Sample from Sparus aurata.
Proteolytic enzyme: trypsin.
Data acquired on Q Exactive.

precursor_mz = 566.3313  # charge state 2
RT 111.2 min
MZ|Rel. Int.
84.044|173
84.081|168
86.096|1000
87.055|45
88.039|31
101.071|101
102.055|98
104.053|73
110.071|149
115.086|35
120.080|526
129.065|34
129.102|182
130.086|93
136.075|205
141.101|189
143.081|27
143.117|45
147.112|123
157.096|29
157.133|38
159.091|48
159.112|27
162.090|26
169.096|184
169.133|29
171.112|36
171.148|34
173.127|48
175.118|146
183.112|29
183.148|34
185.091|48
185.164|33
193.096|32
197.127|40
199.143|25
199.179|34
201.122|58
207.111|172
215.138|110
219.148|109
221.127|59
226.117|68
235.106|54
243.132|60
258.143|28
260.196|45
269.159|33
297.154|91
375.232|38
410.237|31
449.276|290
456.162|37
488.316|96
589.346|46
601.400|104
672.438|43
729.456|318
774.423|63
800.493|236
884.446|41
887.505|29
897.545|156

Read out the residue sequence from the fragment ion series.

Precursor: m/z 566.3313; charge: 2+; neutral mass: 1130.648 Da.

The y-ion series, read from the C-terminus, with a start of 19.018 (water plus a proton):
y1 175.118: +156.100 = R
y3 375.232: +200.114 = a gap that fits L/I + S, or T + V (order open)
y4 488.316: +113.084 = L/I
y5 601.400: +113.084 = L/I
y6 672.438: +71.038 = A
y7 729.456: +57.018 = G
y8 800.493: +71.037 = A
y9 897.545: +97.052 = P
From the final y ion to the full peptide (MH+): 234.11 = a gap that fits A + Y, or F + S, or H + P (order open)

From these steps alone: [234.11 Da]PAGALL[200.114 Da]R. Mass does not tell L from I, so L stands for either.

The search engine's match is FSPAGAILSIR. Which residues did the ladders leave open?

234.11 Da is FS, whose residues add up to 234.100.
200.114 Da is SI, whose residues add up to 200.116.
The whole peptide comes to 1130.645 Da, against 1130.648 measured.

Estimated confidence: near certain
Labelled peaks:
ion	m/z
L/I immonium	86.096
F immonium	120.080
y_7+	729.456
y_9++	449.276
y_8+	800.493
internal PA-CO	141.101
internal PA	169.096
a_2+	207.111
y_9+	897.545
y_1+	175.118
y_5+	601.400
internal AG-CO	101.071
y_4+	488.316
internal PAGA	297.154
internal PAG	226.117
internal LS	201.122
b_2+	235.106
internal LS-CO	173.127
internal SP	185.091
y_6+	672.438
y_3+	375.232
internal AG	129.065
internal PAGAI	410.237
internal LS-H2O	183.112
internal SP-CO	157.096